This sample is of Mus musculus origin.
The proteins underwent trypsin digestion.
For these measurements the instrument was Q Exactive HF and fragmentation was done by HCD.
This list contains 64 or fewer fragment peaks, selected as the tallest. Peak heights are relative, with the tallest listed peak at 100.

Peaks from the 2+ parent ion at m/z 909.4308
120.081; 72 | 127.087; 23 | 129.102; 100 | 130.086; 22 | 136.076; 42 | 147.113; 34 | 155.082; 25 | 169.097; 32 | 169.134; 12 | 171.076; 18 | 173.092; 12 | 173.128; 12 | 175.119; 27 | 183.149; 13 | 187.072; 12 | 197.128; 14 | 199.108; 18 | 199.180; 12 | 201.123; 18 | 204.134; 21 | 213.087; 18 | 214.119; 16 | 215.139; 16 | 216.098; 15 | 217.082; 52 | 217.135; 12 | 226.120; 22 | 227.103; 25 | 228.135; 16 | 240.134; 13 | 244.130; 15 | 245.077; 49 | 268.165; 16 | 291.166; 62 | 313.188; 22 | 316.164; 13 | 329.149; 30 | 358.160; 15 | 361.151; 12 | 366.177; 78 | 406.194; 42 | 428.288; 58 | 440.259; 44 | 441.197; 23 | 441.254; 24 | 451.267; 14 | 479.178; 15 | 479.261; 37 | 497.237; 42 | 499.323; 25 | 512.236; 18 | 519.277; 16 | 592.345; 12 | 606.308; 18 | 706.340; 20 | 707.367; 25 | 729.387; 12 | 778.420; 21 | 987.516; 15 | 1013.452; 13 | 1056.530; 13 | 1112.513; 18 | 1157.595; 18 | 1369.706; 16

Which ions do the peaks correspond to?
147.11 = y1, 204.13 = y2, 291.17 = y3, 406.19 = y4, 519.28 = y5, 606.31 = y6, 1013.45 = y9, 1112.51 = y10, 217.08 = b2, 479.18 = b4, 706.34 = b6, 129.10 = y1-H2O, 130.09 = y1-NH3, 441.20 = y8-NH3++, 120.08 = imm F, 136.08 = imm Y

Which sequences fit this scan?
TDFDKVVDEYSLN[Deamidated]SGK
Probability: 0.90
Close rivals: nothing close